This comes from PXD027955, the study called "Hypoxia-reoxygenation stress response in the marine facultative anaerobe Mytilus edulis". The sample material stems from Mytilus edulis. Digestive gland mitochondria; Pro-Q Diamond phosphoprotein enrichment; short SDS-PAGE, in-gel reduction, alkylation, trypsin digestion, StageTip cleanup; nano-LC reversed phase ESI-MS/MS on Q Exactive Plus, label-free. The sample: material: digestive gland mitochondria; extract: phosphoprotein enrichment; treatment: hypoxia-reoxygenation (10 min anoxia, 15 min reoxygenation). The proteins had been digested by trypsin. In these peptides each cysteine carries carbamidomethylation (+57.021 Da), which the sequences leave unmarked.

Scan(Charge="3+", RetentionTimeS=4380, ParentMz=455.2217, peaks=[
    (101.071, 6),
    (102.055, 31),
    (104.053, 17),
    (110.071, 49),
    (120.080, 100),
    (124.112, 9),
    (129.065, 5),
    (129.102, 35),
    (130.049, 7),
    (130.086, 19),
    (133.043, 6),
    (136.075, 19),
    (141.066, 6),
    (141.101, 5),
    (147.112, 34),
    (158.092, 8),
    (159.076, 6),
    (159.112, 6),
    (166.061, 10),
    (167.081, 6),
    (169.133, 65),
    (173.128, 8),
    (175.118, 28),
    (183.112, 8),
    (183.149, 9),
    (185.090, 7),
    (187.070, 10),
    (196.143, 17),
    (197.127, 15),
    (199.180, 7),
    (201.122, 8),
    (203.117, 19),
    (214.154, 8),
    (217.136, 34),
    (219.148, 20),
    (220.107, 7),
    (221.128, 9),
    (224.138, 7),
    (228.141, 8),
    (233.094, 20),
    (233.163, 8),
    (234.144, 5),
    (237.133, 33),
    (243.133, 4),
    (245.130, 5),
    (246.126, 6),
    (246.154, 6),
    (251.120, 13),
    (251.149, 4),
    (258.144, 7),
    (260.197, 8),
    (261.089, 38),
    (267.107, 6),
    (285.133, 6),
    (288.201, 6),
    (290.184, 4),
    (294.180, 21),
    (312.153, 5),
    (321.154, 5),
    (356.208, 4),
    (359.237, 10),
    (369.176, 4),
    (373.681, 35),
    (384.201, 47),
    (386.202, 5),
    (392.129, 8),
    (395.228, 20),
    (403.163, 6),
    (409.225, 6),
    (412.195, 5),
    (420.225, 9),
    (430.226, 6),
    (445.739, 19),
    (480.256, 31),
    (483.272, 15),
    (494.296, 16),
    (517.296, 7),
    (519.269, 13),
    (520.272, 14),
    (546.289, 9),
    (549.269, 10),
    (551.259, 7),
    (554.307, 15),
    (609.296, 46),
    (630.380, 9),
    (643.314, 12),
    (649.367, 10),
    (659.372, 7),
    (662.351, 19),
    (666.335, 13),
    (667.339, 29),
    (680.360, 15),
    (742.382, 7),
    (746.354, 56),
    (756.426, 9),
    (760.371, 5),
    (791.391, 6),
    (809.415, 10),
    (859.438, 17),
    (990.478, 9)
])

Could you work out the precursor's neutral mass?
Mass (neutral) 1362.643 Da, computed as (m/z − 1.00728) × 3.

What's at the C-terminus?
Arginine, R.

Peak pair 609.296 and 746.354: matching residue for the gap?
The residue mass of histidine (H) is 137.059, which matches the gap of 137.058.

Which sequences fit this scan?
- LMEMIHEAAYR (confidence 0.99)

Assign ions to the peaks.
175.118	y1 +R
480.256	y4 +AAY
609.296	y5 +E
746.354	y6 +H
373.681	y6++
859.438	y7 +I
430.226	y7++
990.478	y8 +M
245.130	b2 +LM
158.092	y1-NH3
321.154	y2-NH3
551.259	y9-H2O++
369.176	b6-H2O++
217.136	a2
392.129	int MEM
102.055	Imm-E
104.053	Imm-M
110.071	Imm-H
136.075	Imm-Y
Likely co-fragmented peptide: VHFVAEGEVTFK [z=3] - y1 147.112, b2 237.133, y2 294.180, b3 384.201, y3 395.228, b4 483.272, y4 494.296, b5 554.307, y6 680.360